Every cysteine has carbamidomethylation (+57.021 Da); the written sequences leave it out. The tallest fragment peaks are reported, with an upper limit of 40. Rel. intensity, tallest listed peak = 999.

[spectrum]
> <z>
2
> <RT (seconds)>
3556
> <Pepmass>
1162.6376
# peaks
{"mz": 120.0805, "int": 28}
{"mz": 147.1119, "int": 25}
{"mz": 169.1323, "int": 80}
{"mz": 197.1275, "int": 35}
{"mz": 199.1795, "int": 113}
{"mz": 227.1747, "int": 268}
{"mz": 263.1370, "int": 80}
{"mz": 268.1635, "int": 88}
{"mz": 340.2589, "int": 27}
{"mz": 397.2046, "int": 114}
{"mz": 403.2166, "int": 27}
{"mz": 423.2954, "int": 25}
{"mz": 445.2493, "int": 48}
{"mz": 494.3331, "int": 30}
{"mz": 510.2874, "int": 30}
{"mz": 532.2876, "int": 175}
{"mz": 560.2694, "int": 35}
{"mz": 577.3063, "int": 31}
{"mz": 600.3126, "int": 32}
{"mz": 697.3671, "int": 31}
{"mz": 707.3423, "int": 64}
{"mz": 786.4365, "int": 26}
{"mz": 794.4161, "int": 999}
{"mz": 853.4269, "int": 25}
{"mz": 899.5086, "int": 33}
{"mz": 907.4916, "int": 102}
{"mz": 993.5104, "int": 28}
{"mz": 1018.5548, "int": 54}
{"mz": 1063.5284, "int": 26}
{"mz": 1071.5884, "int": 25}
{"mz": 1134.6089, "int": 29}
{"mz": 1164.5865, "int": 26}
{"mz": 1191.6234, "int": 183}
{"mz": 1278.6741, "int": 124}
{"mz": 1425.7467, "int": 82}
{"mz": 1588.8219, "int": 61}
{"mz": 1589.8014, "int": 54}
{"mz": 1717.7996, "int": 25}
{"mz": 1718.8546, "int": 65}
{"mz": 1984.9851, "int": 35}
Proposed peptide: LLLPVAEYFSGVQLPPHLSPF
Confidence: 99%
Monoisotopic mass: 2323.2616 Da | Protein match: Pescadillo homolog (PES1, O00541) | Measured neutral mass: 2323.261 Da | Order taken from the database: P4-E7, S10-G11, V12-Q13, H17-S19, P20-F21
Marked peaks: 120.08: Imm-F, 169.13: PV-CO internal, 197.13: PV internal, 199.18: a2, 227.17: b2, 263.14: y2, 268.16: PVA internal, 340.26: b3, 397.20: PVAE internal, 423.30: LLPV internal, 445.25: y4-H2O, 532.29: PPHLS internal, 560.27: PVAEY internal, 600.31: y5, 697.37: y6, 794.42: y7, 899.51: b8, 907.49: y8, 1071.59: b20-NH3++, 1134.61: y10, 1278.67: y12, 1425.75: y13, 1588.82: y14, 1984.99: y18

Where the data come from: Organism: Homo sapiens. The spectra were recorded with HCD fragmentation.